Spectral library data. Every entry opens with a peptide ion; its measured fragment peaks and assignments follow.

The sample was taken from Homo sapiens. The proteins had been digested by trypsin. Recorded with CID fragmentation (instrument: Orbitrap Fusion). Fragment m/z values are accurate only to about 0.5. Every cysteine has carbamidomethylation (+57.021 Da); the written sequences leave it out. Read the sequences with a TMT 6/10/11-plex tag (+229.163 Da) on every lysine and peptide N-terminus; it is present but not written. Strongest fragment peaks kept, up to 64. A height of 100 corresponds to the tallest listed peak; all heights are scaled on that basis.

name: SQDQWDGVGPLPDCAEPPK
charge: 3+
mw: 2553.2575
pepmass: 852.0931
moz: [285.73,376.29,444.28,473.58,523.99,570.41,571.89,573.28,574.52,611.58,615.41,650.66,677.13,685.19,699.34,700.61,705.79,723.44,728.52,770.44,783.46,787.87,798.03,798.94,802.35,811.85,816.86,819.32,820.40,821.99,825.24,826.15,827.88,829.96,830.97,834.30,836.18,837.32,840.25,841.36,843.63,874.30,883.00,912.44,916.24,917.05,928.70,976.36,984.18,989.15,993.38,1089.51,1142.20,1143.24,1145.24,1146.26,1147.35,1202.27,1203.33,1412.61,1413.57,1414.77,1983.74,1984.70]
height: [9,12,3,6,5,51,51,17,4,73,8,3,11,6,8,5,69,5,17,4,6,4,6,38,5,20,5,3,100,11,4,6,4,3,85,4,5,3,14,9,14,6,4,13,14,19,3,21,5,4,19,5,10,9,36,27,7,6,5,18,18,6,4,6]
ann: ["y(3)^2","y(1)",null,null,null,"y(3)","y(8)^2","b(8)^2",null,null,null,null,"y(10)^2",null,"y(4)",null,"y(11)^2",null,null,"y(5)","y(13)^2",null,null,null,null,null,null,null,null,null,null,null,null,null,null,null,null,null,null,null,null,"b(5)",null,"y(6)-18",null,null,"b(15)^2",null,null,null,"b(16)^2",null,"y(8)","y(8) isotope","b(8)","b(8) isotope",null,null,null,"b(11)","b(11) isotope",null,null,"b(16)"]
Match confidence: near certain

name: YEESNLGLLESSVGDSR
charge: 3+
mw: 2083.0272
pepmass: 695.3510
moz: [262.16,376.26,377.18,416.29,434.33,511.92,533.37,568.44,571.40,594.21,616.23,617.31,620.27,625.02,628.42,629.89,633.34,635.14,637.39,642.42,646.25,651.36,662.46,663.55,668.05,669.05,671.35,672.41,674.43,677.56,679.33,680.80,683.55,686.38,707.31,708.56,710.48,723.94,732.98,755.32,758.36,767.52,776.70,808.05,817.14,825.90,836.22,837.26,845.55,852.20,854.15,855.01,859.98,869.21,912.09,919.96,949.26,955.55,963.69,965.35,1022.20,1023.35,1135.24,1136.25]
height: [16,7,15,7,31,16,20,50,5,7,7,7,17,57,5,13,7,6,5,6,61,6,18,28,8,8,10,6,57,19,16,24,34,16,25,6,5,17,29,6,22,30,5,14,100,13,22,6,10,7,21,26,9,15,9,6,9,10,6,14,13,5,16,7]
ann: ["y(2)",null,"y(3)","y(4)-18","y(4)",null,"y(5)","b(8)^2",null,null,null,null,"y(6)","b(9)^2",null,null,"b(3)-18",null,null,null,null,"b(3)",null,null,null,null,null,null,null,null,null,null,null,null,"y(7)",null,null,"b(11)-18^2","b(11)^2",null,null,"b(12)-18^2","b(12)^2",null,"b(13)-18^2","b(13)^2","y(8)","y(8) isotope","b(14)-18^2","b(5)",null,null,null,null,"b(15)^2",null,"y(9)","b(16)^2",null,"b(6)",null,null,null,null]
Match confidence: near certain

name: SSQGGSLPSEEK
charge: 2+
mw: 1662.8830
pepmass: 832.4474
moz: [317.25,376.27,377.27,404.30,505.32,506.36,532.25,533.31,589.28,646.25,695.32,700.37,705.42,706.36,709.20,714.99,716.32,733.25,734.32,752.32,753.88,769.11,771.70,780.62,796.91,799.78,800.97,802.80,805.40,806.41,811.19,814.00,814.60,815.31,818.20,819.34,820.75,823.66,824.30,846.26,847.34,851.42,931.30,932.38,965.19,966.28,970.14,1019.29,1076.24,1132.21,1133.55,1159.27,1160.37,1261.54,1288.40,1289.40,1307.56,1348.55,1435.63,1488.75,1489.78,1505.77,1506.77,1507.76]
height: [7,23,8,7,25,9,23,8,10,12,28,13,14,24,6,56,8,37,25,7,19,14,18,19,15,11,73,7,8,12,15,32,22,40,92,72,8,43,33,26,33,86,10,12,17,7,17,7,8,12,43,9,20,7,8,26,8,17,14,7,10,12,100,17]
ann: ["b(1)","y(1) or a(2)",null,"b(2)","y(2)","y(2) isotope","b(3)","b(3) isotope","b(4)","b(5)",null,null,null,null,null,null,"b(6)-17","b(6)",null,null,null,null,null,null,null,null,null,null,null,null,null,null,null,null,"y(5)",null,null,"parent-18^2","parent-17^2","b(7)",null,null,"y(6)",null,null,null,null,null,null,null,null,"b(10)",null,null,"b(11)",null,null,null,null,null,null,null,null,null]
Match confidence: near certain

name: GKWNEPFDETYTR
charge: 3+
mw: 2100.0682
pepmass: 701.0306
moz: [230.21,322.90,376.28,401.93,415.81,459.02,473.03,505.52,515.32,523.47,537.43,540.33,585.93,587.92,645.59,651.22,658.24,659.63,666.06,669.21,670.86,673.39,675.28,679.39,680.63,683.01,684.38,686.53,689.44,692.68,707.81,708.69,717.04,767.44,781.54,784.42,809.76,822.92,831.57,832.37,836.60,891.26,897.13,899.24,904.50,905.92,911.32,913.09,913.75,916.23,931.23,936.15,936.89,944.29,954.96,963.41,964.33,965.27,971.98,972.69,973.70,1028.24,1029.35,1073.29]
height: [5,4,8,6,6,6,33,9,4,39,73,19,10,5,8,7,4,13,6,100,4,8,5,6,12,5,8,21,9,30,5,5,96,5,27,8,8,18,10,14,5,5,5,5,6,4,4,5,6,4,4,7,5,5,7,13,13,6,32,32,61,37,14,6]
ann: [null,null,null,null,null,null,"b(4)^2",null,null,null,"b(5)^2","y(4)","b(6)^2",null,null,"y(5)-18",null,"b(7)^2",null,"y(5)",null,null,null,null,null,null,null,null,null,null,null,null,"b(8)^2",null,"b(9)^2","y(6)",null,"b(10)-18^2",null,"b(10)^2",null,null,null,null,null,null,null,null,null,null,"y(7)",null,null,null,null,null,"b(12)^2",null,null,null,null,"y(8)","y(8) isotope",null]
Match confidence: near certain

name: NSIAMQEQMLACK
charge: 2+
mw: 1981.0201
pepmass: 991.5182
moz: [344.18,376.26,403.40,431.29,516.31,526.22,536.26,544.34,607.29,615.30,720.56,745.33,746.22,763.48,811.72,851.45,874.21,891.24,892.28,913.76,914.79,937.68,941.04,942.62,946.02,947.60,950.76,955.13,956.05,959.57,961.84,963.37,964.28,966.86,968.85,970.05,973.05,973.72,974.55,979.44,982.25,982.88,1003.25,1108.27,1109.20,1131.34,1219.23,1236.39,1237.41,1262.37,1367.55,1375.71,1438.62,1439.75,1446.75,1551.87,1606.98,1638.88,1752.97,1823.63,1824.65,1825.64,1826.60,1827.69]
height: [21,27,22,28,21,15,56,60,69,56,59,16,39,15,16,46,55,40,29,23,28,33,17,15,38,25,23,21,27,16,48,32,16,28,20,78,45,28,19,48,53,48,27,50,18,48,16,51,17,45,64,73,100,27,52,23,20,31,24,26,39,41,24,27]
ann: ["b(1)","y(1)","a(2)","b(2)","a(3)","b(3)-18","y(2)","b(3)","y(3)","b(4)","y(4)",null,"b(5)",null,null,"y(5)","b(6)",null,null,null,null,null,null,null,null,null,null,null,null,null,null,null,null,null,null,null,null,null,null,"y(6)","parent-18^2",null,"b(7)","y(7)","y(7) isotope","b(8)",null,"y(8)","y(8) isotope","b(9)","y(9)","b(10)","y(10)","y(10) isotope","b(11)","y(11)",null,"y(12)",null,null,null,null,null,null]
Match confidence: near certain